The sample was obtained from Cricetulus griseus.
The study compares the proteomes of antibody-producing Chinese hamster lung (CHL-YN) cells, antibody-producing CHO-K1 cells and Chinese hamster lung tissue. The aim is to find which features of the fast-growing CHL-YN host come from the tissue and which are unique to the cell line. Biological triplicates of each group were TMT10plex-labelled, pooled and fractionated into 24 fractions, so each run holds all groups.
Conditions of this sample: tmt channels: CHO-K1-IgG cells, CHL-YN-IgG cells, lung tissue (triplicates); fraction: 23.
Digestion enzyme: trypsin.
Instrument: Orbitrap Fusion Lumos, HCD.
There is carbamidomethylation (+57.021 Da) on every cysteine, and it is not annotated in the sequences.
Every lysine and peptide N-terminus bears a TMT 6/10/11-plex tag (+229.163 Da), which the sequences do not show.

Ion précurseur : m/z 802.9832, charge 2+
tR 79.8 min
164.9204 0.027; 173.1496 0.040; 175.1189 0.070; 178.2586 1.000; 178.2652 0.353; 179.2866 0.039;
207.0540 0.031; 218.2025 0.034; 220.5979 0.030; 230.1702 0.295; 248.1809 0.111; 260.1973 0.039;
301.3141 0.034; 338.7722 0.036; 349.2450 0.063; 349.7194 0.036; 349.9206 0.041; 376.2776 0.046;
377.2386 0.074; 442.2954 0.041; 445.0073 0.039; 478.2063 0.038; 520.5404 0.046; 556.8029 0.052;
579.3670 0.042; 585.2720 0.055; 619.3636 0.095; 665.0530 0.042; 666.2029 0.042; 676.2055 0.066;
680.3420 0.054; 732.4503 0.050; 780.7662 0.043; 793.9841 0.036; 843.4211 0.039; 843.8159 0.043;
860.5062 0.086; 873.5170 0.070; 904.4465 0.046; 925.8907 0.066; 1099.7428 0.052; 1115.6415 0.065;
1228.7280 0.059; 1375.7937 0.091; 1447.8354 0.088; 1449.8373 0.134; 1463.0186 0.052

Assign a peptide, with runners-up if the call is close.
FLELAGLSSLVAR (99%)

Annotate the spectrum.
  175.1189 y(1)
  230.1702 whole tag
  349.2450 a(1)
  377.2386 b(1)
  619.3636 b(3)
  732.4503 b(4)
  793.9841 precursor-H2O²⁺
  860.5062 b(6)
  873.5170 y(9)
  1115.6415 y(11)
  1228.7280 y(12)

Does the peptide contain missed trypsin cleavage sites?
There are none.